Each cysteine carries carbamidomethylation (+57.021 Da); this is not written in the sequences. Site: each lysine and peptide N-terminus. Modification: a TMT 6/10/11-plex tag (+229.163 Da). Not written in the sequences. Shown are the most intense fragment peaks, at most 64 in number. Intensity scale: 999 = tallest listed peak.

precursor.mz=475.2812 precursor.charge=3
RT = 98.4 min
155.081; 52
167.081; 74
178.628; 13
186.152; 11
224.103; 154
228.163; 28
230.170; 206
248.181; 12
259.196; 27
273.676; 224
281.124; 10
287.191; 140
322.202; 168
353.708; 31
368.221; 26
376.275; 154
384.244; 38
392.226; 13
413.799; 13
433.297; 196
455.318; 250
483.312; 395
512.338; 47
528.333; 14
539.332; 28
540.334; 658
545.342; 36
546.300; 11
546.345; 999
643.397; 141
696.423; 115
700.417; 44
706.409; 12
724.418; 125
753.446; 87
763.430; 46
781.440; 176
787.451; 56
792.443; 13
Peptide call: GPVGPSGPP[+15.9949]GK 90%
Calculated mass: 1422.8237 Da | Precursor mass error: -1.3 ppm | Bond coverage: 10 of 10 | Organism: Homo sapiens | Measured neutral mass: 1422.822 Da
Annotated peaks:
mz,ion
376.275,y1
433.297,y2
546.345,y3
273.676,y3++
643.397,y4
322.202,y4++
700.417,y5
787.451,y6
287.191,b1
384.244,b2
483.312,b3
540.334,b4
724.418,b6
781.440,b7
528.333,y3-H2O
706.409,b6-H2O
763.430,b7-H2O
259.196,a1
455.318,a3
512.338,a4
696.423,a6
753.446,a7
155.081,int. GP
230.170,whole tag

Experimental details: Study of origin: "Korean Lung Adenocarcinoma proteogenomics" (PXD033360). The material is from Homo sapiens. The sample: material: lung tissue; clinical group: never-smoker lung adenocarcinoma without EGFR or ALK alteration; extract: tryptic peptides, high-pH reversed-phase fraction, global proteome; fraction: 1. Protease: trypsin. Run on Q Exactive, fragmented with HCD.